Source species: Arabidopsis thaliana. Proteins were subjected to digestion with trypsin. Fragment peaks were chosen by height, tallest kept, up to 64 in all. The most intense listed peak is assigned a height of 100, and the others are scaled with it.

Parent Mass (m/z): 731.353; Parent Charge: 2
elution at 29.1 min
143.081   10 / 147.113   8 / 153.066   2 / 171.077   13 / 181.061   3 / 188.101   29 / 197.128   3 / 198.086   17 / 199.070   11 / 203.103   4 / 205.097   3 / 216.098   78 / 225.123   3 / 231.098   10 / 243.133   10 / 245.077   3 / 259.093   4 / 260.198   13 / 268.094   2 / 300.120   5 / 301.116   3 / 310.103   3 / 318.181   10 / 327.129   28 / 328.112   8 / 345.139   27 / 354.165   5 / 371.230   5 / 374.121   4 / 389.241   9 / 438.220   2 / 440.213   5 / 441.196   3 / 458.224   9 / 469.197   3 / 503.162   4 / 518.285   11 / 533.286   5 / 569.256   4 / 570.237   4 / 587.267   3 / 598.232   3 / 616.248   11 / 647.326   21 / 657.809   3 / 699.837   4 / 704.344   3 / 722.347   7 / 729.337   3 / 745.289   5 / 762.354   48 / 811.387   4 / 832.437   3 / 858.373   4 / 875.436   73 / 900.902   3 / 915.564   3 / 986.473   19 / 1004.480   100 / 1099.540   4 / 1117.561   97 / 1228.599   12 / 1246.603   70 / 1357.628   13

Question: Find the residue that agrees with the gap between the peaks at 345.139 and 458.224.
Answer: Taking the difference yields 113.085, in agreement with leucine or isoleucine (L/I), residue mass 113.084.

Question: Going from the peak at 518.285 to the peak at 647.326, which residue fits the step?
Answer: With a residue mass of 129.043, glutamate (E) matches the gap of 129.041.

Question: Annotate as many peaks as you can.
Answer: y1 at 147.11; y2 at 260.20; y3 at 389.24; y4 at 518.29; y5 at 647.33; y6 at 762.35; y7 at 875.44; y7^2+ at 438.22; y8 at 1004.48; y9 at 1117.56; y10 at 1246.60; b2 at 216.10; b3 at 345.14; b4 at 458.22; b5 at 587.27; y3-H2O at 371.23; y8-H2O at 986.47; y9-H2O at 1099.54; y10-H2O at 1228.60; b2-H2O at 198.09; b2-NH3 at 199.07; b3-H2O at 327.13; b3-NH3 at 328.11; b4-H2O at 440.21; b4-NH3 at 441.20; b5-H2O at 569.26; b5-NH3 at 570.24; a2 at 188.10; precursor-H2O^2+ at 722.35; int TE-CO at 203.10; int EL-H2O at 225.12; int TE at 231.10; int EL at 243.13; int DE at 245.08; int EE at 259.09; int DEE at 374.12; int DEEE at 503.16

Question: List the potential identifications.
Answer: NTELELDEEELK
Match confidence: firm, 99%

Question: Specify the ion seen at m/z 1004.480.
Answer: The ion y8 gives the peak at m/z 1004.480; it corresponds to the last 8 residues (ELDEEELK), charge 1+.

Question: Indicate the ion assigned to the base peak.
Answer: You are looking at y8 at m/z 1004.480, which corresponds to the last 8 residues (ELDEEELK), charge 1+.